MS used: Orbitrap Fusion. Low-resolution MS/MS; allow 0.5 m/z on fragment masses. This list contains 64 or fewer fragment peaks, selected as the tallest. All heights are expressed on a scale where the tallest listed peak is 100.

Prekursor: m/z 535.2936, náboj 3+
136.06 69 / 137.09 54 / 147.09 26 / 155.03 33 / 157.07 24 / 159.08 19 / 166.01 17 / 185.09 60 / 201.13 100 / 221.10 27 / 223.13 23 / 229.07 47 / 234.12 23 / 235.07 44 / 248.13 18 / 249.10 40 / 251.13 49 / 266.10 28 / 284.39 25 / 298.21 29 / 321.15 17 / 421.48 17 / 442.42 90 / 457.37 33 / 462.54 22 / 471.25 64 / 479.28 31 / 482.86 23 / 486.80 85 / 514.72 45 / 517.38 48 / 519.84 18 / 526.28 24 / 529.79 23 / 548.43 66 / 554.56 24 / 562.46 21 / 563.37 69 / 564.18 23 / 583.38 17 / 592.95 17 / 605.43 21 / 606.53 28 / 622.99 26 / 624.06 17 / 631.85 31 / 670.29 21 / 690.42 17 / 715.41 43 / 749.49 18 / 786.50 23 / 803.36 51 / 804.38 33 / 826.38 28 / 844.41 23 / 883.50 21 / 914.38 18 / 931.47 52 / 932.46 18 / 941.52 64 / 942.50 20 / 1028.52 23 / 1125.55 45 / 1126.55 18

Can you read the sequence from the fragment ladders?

The precursor ion (m/z 535.2936, charge 3+) has a neutral mass of 1602.859 Da.

y-ion series, C-terminus onward, starting at 19.018 (water plus a proton):
y? 155.03: +136.01 = residues left unassigned
y? 321.15: +166.12 = residues left unassigned
y? 457.37: +136.22 = residues left unassigned
y? 715.41: +258.04 = a gap consistent with E + E
y? 844.41: +129.00 = E
y? 941.52: +97.11 = P
y? 1028.52: +87.00 = S
y? 1125.55: +97.03 = P
The gap from the last y ion to the whole peptide (MH+) is 478.32, which corresponds to residues left unassigned

b fragments, read from the N-terminus, starting with one proton (1.007):
b2 229.07: +228.06 = a gap that fits D + L/I, or E + V, or M + P, or N + N (order open)
b4 479.28: +250.21 = a gap that fits H + L/I, or S + Y (order open)

These singly charged ions give only part of the sequence: [gap 228.06][gap 250.21]PSPE[gap 258.04][gap 136.22][gap 166.12][gap 136.01].

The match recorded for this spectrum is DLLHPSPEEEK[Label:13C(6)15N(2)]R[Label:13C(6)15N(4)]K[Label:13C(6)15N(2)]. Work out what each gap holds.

DL weighs 228.111, for the gap of 228.06.
LH weighs 250.143, for the gap of 250.21.
EE weighs 258.085, for the gap of 258.04.
K[Label:13C(6)15N(2)] weighs 136.109, for the gap of 136.22.
R[Label:13C(6)15N(4)] weighs 166.109, for the gap of 166.12.
K[Label:13C(6)15N(2)] weighs 136.109, for the gap of 136.01.
Whole peptide: calculated 1602.858 Da, measured 1602.859.

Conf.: 0.99
Ions assigned: 155.03 is y1 +K[Label:13C(6)15N(2)]; 321.15 is y2 +R[Label:13C(6)15N(4)]; 457.37 is y3 +K[Label:13C(6)15N(2)]; 715.41 is y5 +EE; 844.41 is y6 +E; 941.52 is y7 +P; 471.25 is y7++; 1028.52 is y8 +S; 514.72 is y8++; 1125.55 is y9 +P; 563.37 is y9++; 631.85 is y10++ +H; 229.07 is b2 +DL; 479.28 is b4 +LH; 622.99 is y10-H2O++; 201.13 is a2; 942.50 is y7 isotope; 1126.55 is y9 isotope